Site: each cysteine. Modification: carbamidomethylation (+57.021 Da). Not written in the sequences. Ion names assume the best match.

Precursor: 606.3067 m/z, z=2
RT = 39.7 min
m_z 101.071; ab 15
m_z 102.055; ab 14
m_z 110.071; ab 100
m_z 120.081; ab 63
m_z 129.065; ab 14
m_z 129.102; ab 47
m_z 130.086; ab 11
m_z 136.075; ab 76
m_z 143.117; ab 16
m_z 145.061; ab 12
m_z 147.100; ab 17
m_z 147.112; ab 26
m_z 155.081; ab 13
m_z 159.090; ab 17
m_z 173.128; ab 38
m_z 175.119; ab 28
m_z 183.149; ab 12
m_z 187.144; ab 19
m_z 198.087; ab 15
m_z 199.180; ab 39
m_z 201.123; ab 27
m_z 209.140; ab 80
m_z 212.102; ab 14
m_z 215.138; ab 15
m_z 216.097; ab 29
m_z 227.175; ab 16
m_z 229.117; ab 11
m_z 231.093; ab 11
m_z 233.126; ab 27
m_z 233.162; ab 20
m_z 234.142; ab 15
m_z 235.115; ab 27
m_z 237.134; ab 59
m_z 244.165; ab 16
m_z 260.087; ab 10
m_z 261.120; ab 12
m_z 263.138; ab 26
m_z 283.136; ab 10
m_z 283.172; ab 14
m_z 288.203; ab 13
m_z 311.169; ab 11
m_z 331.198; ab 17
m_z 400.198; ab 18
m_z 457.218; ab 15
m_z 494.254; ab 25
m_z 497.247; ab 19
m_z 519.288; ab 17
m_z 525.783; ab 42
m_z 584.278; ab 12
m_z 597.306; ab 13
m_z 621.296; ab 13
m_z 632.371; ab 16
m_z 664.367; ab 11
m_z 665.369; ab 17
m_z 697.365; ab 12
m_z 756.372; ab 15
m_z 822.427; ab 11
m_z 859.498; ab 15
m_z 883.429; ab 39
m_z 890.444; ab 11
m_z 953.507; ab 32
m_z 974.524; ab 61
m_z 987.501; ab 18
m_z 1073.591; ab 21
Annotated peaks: {"263.138": "y(2)", "400.198": "y(3)", "497.247": "y(4)", "584.278": "y(5)", "697.365": "y(6)", "883.429": "y(8)", "129.065": "b(2)", "216.097": "b(3)", "198.087": "b(3)-H2O", "311.169": "b(4)-H2O", "101.071": "a(2)", "102.055": "E immonium", "110.071": "H immonium", "120.081": "F immonium"}
Interpretation: GASLGELSPHPF
Confidence: 0.99
Mods: none
Precursor mass error: +0.5 ppm
Explained intensity: 25%
Cleavages seen: 8 of 11
Neutral mass: 1210.599 Da

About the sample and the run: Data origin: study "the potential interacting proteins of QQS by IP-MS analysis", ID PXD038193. Sample: Arabidopsis thaliana. Sample details: material: anthers; time: flower stage 12-15; genotype: QQS overexpression (35S:QQS-GFP); extract: anti-GFP immunoprecipitation. Digestion enzyme: trypsin. Peptides were fragmented with HCD and the spectra were recorded on LTQ.